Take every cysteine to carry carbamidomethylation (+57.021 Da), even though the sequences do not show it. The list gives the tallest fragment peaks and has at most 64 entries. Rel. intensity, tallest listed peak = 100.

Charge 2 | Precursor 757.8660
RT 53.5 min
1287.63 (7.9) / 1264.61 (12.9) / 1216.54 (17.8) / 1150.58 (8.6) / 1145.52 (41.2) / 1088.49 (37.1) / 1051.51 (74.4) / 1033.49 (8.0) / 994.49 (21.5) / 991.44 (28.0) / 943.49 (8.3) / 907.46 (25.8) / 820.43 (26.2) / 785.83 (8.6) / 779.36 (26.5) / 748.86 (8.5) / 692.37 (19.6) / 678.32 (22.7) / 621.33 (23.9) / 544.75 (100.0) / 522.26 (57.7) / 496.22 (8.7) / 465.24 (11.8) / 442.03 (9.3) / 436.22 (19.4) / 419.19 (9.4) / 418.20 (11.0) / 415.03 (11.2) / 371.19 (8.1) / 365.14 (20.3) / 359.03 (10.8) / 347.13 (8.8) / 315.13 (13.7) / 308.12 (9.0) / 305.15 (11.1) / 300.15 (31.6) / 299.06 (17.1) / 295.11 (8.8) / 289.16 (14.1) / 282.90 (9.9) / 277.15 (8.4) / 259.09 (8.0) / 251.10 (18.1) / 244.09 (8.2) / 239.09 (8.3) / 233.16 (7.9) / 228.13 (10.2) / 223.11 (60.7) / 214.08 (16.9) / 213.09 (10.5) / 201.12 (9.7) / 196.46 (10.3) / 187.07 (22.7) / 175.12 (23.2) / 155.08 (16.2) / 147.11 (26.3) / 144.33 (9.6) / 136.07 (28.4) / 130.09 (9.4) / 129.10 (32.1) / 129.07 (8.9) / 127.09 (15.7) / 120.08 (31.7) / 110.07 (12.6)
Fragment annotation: 147.11 is y(1); 465.24 is y(5); 522.26 is y(6); 621.33 is y(7); 692.37 is y(8); 820.43 is y(10); 907.46 is y(11); 994.49 is y(12); 1051.51 is y(13); 1150.58 is y(14); 1264.61 is y(16); 251.10 is b(2); 308.12 is b(3); 365.14 is b(4); 129.10 is y(1)-H2O; 130.09 is y(1)-NH3; 277.15 is y(2)-NH3; 1033.49 is y(13)-H2O; 347.13 is b(4)-H2O; 223.11 is a(2); 748.86 is parent-H2O^2; 129.07 is int. GA; 228.13 is int. AVG; 120.08 is imm F; 136.07 is imm Y
Ranked matches: {"SYGGVGSSGAAVGGGGFK": 0.99}
Mods: none | Formula: C65H99N19O23 | Calculated mass: 1513.7161 Da | Precursor error: +0.9 ppm | Taxon: Sparus aurata | Observed mass: 1513.717 Da | Residues the ladder does not order: S1-Y2, G9-A10, G14-F17

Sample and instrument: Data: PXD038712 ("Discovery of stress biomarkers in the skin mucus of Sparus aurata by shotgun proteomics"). Sample species: Sparus aurata. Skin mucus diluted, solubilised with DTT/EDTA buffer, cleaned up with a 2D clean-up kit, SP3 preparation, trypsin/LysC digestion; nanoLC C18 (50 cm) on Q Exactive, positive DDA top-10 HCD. Sample conditions: material: skin mucus; treatment: hypoxia. Digestion of the proteins employed trypsin. Mass spectrometer: Q Exactive.